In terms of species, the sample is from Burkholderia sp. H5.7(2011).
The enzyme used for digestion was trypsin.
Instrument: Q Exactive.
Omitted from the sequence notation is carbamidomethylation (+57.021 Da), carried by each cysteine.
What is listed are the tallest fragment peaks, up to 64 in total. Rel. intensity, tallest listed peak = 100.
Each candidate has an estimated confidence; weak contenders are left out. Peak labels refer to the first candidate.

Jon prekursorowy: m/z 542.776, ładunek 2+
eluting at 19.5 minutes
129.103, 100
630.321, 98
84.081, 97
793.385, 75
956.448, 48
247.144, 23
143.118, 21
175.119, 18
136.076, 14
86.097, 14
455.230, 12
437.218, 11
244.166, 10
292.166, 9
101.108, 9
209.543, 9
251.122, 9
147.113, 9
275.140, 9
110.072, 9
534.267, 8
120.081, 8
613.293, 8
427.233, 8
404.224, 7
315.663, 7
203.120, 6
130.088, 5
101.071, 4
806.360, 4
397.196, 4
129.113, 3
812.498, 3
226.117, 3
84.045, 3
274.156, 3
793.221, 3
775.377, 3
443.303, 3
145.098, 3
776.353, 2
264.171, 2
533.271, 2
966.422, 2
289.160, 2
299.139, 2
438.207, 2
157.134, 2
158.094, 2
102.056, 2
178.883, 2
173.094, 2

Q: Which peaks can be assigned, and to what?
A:
m/z 84.045: imm. E-18
m/z 84.081: imm. K-17
m/z 101.071: imm. Q
m/z 101.108: a1
m/z 102.056: imm. E
m/z 129.113: imm. R
m/z 136.076: imm. Y
m/z 158.094: y1-17
m/z 175.119: y1
m/z 264.171: a2
m/z 274.156: b2-18
m/z 275.140: b2-17
m/z 292.166: b2
m/z 315.663: y5^2
m/z 397.196: y6^2
m/z 404.224: y3
m/z 427.233: a3
m/z 437.218: b3-18
m/z 438.207: b3-17
m/z 455.230: b3
m/z 533.271: y4
m/z 534.267: p-17^2
m/z 613.293: y5-17
m/z 630.321: y5
m/z 775.377: y6-18
m/z 776.353: y6-17
m/z 793.385: y6
m/z 956.448: y7

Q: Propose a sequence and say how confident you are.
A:
1) KYYPETQR (99%)

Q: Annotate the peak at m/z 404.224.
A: m/z 404.224: y3, the last 3 residues (TQR), charge 1+.

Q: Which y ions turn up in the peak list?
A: y1, y3, y4, y5, y6 and y7.

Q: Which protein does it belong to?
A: Response regulator transcription factor (E3D37_01390, A0AAX2S0X6, Burkholderia cepacia), residues 119 to 126; it is shared, with other genes numbering 8.

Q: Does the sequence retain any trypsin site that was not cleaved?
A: Missed sites: 1, after K1.